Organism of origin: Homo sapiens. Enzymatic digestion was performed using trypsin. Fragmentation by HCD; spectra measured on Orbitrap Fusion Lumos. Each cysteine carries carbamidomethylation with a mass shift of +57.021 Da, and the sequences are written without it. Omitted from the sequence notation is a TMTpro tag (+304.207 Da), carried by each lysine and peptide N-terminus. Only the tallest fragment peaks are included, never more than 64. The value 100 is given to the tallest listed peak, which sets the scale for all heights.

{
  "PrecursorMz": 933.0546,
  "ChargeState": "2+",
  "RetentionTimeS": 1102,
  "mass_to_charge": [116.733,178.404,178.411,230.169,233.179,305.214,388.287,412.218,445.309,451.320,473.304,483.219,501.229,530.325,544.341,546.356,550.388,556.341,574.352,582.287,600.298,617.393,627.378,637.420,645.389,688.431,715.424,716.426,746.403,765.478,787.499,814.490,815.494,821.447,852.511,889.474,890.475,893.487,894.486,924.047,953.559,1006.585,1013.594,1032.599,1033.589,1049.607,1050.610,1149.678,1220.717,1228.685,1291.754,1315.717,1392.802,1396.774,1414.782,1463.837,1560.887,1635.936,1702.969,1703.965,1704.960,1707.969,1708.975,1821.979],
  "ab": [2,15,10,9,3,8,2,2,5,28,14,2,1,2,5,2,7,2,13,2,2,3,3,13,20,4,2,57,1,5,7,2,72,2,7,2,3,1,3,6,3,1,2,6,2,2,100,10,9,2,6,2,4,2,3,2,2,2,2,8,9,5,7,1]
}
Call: PATAAVPTSQSVK
ID confidence: 99%
Also possible: none
Chemical formula: C70[13C]14H143N17[15N]4O25 | Precursor mass error: +1.7 ppm | Intensity explained: 80% | Bond coverage: 12 of 12 | From protein: Zinc fingers and homeoboxes protein 1 (ZHX1, Q9UKY1) | Residues: 442-454 | Residues whose order the peaks leave open: none
Labelled peaks: intact tag 305.214; a2 445.309; y1 451.320; b2 473.304; internal PTSQS 501.229; a3 546.356; y2 550.388; b3-H2O 556.341; b3 574.352; internal PTSQSV 600.298; a4 617.393; b4-H2O 627.378; y3 637.420; b4 645.389; a5 688.431; b5 716.426; y4 765.478; a6 787.499; b6 815.494; y5 852.511; precursor-H2O²⁺ 924.047; y6 953.559; b8 1013.594; y7-H2O 1032.599; y7-NH3 1033.589; y7 1050.610; y8 1149.678; y9 1220.717; b10 1228.685; y10 1291.754; b11 1315.717; y11 1392.802; b12-H2O 1396.774; b12 1414.782; y12 1463.837